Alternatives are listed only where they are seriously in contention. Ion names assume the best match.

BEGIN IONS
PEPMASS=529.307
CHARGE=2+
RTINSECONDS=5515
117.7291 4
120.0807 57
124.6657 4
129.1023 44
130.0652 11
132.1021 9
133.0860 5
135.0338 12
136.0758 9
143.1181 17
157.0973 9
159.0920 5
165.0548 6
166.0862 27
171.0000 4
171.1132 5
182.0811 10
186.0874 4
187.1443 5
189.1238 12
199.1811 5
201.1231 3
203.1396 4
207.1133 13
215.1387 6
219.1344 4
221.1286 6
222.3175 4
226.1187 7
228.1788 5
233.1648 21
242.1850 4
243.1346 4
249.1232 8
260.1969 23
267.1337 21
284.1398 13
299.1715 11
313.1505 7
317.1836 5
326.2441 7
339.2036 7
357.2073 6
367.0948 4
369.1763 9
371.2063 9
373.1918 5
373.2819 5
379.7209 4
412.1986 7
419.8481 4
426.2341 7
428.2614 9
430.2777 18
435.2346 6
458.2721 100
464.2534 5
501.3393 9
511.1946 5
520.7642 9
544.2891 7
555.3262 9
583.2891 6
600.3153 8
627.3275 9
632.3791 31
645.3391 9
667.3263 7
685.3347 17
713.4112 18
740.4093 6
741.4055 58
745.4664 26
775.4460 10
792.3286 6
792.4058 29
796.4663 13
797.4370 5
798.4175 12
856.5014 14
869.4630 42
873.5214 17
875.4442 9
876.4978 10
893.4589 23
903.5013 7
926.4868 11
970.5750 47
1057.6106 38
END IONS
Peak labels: 132.1021 y1 +L, 260.1969 y2 +K, 373.2819 y3 +I, 501.3393 y5 +GA, 632.3791 y6 +M, 745.4664 y7 +L, 873.5214 y8 +Q, 970.5750 y9 +P, 313.1505 b3 +SPQ, 426.2341 b4 +L, 685.3347 b7 +MGA, 798.4175 b8 +I, 242.1850 y2-H2O, 856.5014 y8-NH3, 667.3263 b7-H2O, 157.0973 a2, 1057.6106 parent, 339.2036 int(PQL), 373.1918 int(QLM)
Likeliest peptide: SPQLMGAIKL (99%)
Modifications: none
Molecular formula: C47H84N12O13S
Monoisotopic mass: 1056.6002 Da
Share of listed intensity explained: 25%
Organism: Homo sapiens
Precursor neutral mass: 1056.599 Da
Residues whose order the peaks leave open: G6-A7
Likely co-fragmented peptide: RTSLPWQGL (2+, m/z 529.29): 189.1238 y2, 317.1836 y3, 458.2721 b4, 555.3262 b5, 600.3153 y5, 741.4055 b6, 869.4630 b7, 926.4868 b8

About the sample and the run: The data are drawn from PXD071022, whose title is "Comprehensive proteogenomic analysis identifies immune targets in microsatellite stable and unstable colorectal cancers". This one is from Homo sapiens. Recorded for this sample: material: primary tumor tissue (colon); clinical group: gastrointestinal stromal tumor; extract: HLA class I peptides (W6/32 immunoprecipitation). Data were acquired on peptides that had not been treated with a protease. Spectrometer: Orbitrap Ascend.